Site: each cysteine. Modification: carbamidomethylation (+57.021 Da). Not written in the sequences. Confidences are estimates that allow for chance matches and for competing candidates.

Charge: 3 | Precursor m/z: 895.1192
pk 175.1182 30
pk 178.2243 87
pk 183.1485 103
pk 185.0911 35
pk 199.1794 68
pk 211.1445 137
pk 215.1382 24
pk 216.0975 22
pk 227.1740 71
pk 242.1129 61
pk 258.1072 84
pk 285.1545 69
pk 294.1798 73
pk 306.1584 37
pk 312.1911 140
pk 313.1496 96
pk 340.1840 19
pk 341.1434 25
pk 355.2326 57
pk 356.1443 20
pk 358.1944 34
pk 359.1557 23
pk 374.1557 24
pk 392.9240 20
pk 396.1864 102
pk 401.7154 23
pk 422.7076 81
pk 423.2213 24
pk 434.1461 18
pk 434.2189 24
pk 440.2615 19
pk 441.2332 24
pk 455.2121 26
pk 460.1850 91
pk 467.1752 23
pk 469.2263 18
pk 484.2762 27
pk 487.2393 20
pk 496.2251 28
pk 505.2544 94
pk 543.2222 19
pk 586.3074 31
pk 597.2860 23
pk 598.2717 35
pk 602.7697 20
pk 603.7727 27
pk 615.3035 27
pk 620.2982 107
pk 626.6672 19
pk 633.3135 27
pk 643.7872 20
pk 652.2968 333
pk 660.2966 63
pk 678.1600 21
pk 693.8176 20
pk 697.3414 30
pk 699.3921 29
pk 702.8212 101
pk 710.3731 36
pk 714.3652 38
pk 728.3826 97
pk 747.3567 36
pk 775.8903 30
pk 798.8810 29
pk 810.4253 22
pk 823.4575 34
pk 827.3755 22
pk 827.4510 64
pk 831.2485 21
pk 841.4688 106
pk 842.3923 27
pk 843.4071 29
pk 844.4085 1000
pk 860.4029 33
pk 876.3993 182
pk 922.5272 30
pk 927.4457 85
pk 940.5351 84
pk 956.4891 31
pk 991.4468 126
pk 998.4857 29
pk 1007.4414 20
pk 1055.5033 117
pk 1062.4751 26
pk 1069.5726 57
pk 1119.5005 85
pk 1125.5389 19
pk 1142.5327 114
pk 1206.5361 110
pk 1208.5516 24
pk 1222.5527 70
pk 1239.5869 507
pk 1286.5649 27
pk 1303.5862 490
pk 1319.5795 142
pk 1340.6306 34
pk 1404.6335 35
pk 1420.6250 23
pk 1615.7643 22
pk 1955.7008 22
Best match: LLQETE[Methyl]LVEPLTPSGAM[Oxidation]PNQAQMR, probability 85% or none of these, probability 15%
PTMs: methylation on E6 and oxidation on M17
Elemental formula: C114H191N31O39S2
Explained intensity: 78%
Cleavages seen: 20 of 23
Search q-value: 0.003
Source protein: Receptor tyrosine-protein kinase erbB-2 (ERBB2, P04626)
Protein positions: 690-713
Organism: Homo sapiens
Observed mass: 2682.336 Da
Residues the ladder does not order: T5-E6, P10-L11
Annotation: 175.1182: y(1), 183.1485: internal PL-CO, 185.0911: internal PS, 199.1794: a(2), 211.1445: internal PL, 215.1382: internal LT, 216.0975: internal SGA, 227.1740: b(2), 242.1129: internal PSG, 258.1072: internal QE, 294.1798: internal PLT-H2O, 306.1584: y(2), 312.1911: internal PLT, 313.1496: internal PSGA, 340.1840: internal EPL, 341.1434: internal QET-H2O, 355.2326: b(3), 356.1443: internal ETE[Methyl]-H2O, 358.1944: internal TE[Methyl]L, 359.1557: internal QET, 374.1557: internal ETE[Methyl], 422.7076: y(7)(2+), 434.2189: y(3), 441.2332: internal EPLT, 460.1850: internal PSGAM[Oxidation], 484.2762: b(4), 487.2393: internal ETE[Methyl]L, 496.2251: y(8)(2+), 505.2544: y(4), 603.7727: y(11)(2+), 620.2982: y(12)-CH4SO(2+), 633.3135: y(5), 643.7872: y(12)-NH3(2+), 652.2968: y(12)(2+), 693.8176: y(13)-H2O(2+), 702.8212: y(13)(2+), 710.3731: b(6)-H2O, 728.3826: b(6), 747.3567: y(6), 798.8810: y(15)-H2O(2+), 823.4575: b(7)-H2O, 827.3755: y(7)-NH3, 841.4688: b(7), 844.4085: y(7), 922.5272: b(8)-H2O, 927.4457: y(8)-CH4SO, 940.5351: b(8), 991.4468: y(8), 998.4857: y(9)-CH4SO, 1055.5033: y(10)-CH4SO, 1062.4751: y(9), 1069.5726: b(9), 1119.5005: y(10), 1142.5327: y(11)-CH4SO, 1206.5361: y(11), 1239.5869: y(12)-CH4SO, 1286.5649: y(12)-NH3, 1303.5862: y(12), 1340.6306: y(13)-CH4SO, 1404.6335: y(13)

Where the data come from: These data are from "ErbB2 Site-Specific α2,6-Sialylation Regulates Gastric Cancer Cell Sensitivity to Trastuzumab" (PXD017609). Species: Homo sapiens. The peptides come from proteins digested with trypsin. Precursors were fragmented using HCD; instrument: Orbitrap Fusion.